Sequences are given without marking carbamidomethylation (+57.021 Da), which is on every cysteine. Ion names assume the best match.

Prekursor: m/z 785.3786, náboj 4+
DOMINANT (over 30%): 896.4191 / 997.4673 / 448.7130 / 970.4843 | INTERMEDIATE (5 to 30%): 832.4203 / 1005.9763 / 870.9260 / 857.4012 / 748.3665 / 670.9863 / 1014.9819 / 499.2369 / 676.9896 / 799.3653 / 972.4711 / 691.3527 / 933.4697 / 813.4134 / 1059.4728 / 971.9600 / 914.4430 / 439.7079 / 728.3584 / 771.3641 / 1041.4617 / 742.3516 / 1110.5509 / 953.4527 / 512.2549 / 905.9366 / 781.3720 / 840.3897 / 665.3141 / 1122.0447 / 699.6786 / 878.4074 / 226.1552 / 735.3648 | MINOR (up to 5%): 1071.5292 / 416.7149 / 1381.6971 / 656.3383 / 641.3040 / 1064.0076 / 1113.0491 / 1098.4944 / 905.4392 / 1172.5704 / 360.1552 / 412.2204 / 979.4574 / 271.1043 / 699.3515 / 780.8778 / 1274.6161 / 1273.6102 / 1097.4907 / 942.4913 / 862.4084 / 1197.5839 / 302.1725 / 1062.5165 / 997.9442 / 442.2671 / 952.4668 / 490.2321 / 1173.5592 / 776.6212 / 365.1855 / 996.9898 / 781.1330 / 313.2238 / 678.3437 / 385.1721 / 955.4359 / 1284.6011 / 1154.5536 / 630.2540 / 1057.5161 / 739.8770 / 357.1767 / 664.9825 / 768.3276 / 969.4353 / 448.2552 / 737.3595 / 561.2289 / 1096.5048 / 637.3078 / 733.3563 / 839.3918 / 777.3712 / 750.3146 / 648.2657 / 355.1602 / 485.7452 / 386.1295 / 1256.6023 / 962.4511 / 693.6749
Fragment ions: 226.1552: internal-PK, 302.1725: internal-SIT, 313.2238: b3, 357.1767: internal-IEN, 360.1552: internal-PFD, 365.1855: y3, 385.1721: internal-PGTE, 412.2204: internal-PKGE, 416.7149: y8-64^2, 439.7079: y8-18^2, 442.2671: b4, 448.2552: y4-64, 448.7130: y8^2, 485.7452: b9^2, 490.2321: y9-18^2, 499.2369: y9^2, 512.2549: y4, 561.2289: internal-PFDSN, 648.2657: internal-PFDSNS, 656.3383: internal-PKGEPF, 676.9896: b19^3, 678.3437: y6-64, 691.3527: b13^2, 728.3584: b7, 735.3648: y7-64, 739.8770: b14^2, 742.3516: y6, 748.3665: b21^3, 780.8778: precursor-18^4, 781.1330: precursor-18^4 M+1, 799.3653: y7, 813.4134: b15^2, 832.4203: y8-64, 839.3918: b8-18, 857.4012: b8, 862.4084: b16-17^2, 870.9260: b16^2, 878.4074: y8-18, 896.4191: y8, 905.4392: b17-18^2, 905.9366: b17-17^2, 914.4430: b17^2, 933.4697: y9-64, 942.4913: a9, 952.4668: b9-18, 953.4527: b9-17, 962.4511: b18-18^2, 970.4843: b9, 979.4574: y9-18, 997.4673: y9, 1005.9763: b19-18^2, 1014.9819: b19^2, 1062.5165: b20-18^2, 1071.5292: b20^2, 1110.5509: y10, 1113.0491: b21-18^2, 1122.0447: b21^2, 1197.5839: y11, 1381.6971: b13
Possible sequences:
- KAIENGDEIPKGEPFDSNSITPGTEFM[Oxidation]AK: high, 99%
Modified residues: oxidation on M27
Intensity explained: 80%
Bond coverage: 18 of 28
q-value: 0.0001

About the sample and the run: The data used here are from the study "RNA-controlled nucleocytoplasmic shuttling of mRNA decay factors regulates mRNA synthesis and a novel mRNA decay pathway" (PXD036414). Sampled organism(s): Saccharomyces cerevisiae. FLAG-tagged Xrn1 interactome affinity purified from yeast, separated by SDS-PAGE, in-gel trypsin digestion, LC-MS/MS on Q Exactive. Sample conditions: treatment: anti-FLAG pull-down (bait Xrn1-FLAG); extract: SDS-PAGE in-gel tryptic digest. Protease: trypsin. Which instrument and fragmentation? Q Exactive and HCD.